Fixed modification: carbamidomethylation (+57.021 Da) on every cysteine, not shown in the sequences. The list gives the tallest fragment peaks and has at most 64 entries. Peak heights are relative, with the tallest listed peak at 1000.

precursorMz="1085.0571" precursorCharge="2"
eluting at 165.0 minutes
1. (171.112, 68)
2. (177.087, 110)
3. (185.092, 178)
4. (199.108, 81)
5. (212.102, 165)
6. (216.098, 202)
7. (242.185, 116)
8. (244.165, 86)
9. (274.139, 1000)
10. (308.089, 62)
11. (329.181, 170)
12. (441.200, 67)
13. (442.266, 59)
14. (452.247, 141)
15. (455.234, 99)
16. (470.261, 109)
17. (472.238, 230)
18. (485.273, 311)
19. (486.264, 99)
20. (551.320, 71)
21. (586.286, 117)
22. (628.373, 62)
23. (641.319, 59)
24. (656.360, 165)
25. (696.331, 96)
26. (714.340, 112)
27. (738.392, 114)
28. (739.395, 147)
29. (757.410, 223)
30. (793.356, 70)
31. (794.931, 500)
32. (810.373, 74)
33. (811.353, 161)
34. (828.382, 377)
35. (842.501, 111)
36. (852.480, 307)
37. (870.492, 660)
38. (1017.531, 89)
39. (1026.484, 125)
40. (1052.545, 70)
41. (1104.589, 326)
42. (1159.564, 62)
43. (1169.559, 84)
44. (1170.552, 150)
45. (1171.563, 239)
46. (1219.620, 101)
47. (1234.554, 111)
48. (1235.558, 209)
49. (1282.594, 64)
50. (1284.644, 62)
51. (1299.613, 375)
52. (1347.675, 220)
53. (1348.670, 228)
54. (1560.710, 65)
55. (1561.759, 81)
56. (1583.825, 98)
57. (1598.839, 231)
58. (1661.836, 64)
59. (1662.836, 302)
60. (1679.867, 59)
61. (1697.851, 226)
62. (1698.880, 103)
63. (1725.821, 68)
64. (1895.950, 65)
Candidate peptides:
1. KDEIGLTIPGSNGSTLNPTPSA 0.90
Modified residues: none; Formula: C92H153N25O35; Precursor error: +1.6 ppm; Bond coverage: 7 of 21; Protein: Transporter (slc6a9, Q4FIV6); Residues: 632-653
Labelled peaks:
177.09 y2
274.14 y3
329.18 int(TLN)
472.24 y5
586.29 y6
656.36 b6
739.40 b7-H2O
757.41 b7
842.50 a8
852.48 b8-H2O
870.49 b8
1282.59 y14-NH3
1299.61 y14
1583.83 b16
1679.87 b17-H2O
1697.85 b17
1895.95 b19

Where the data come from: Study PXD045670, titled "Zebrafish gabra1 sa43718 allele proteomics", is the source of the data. The sample was taken from Danio rerio. Enzymatic digestion was performed using trypsin. MS instrument: Q Exactive.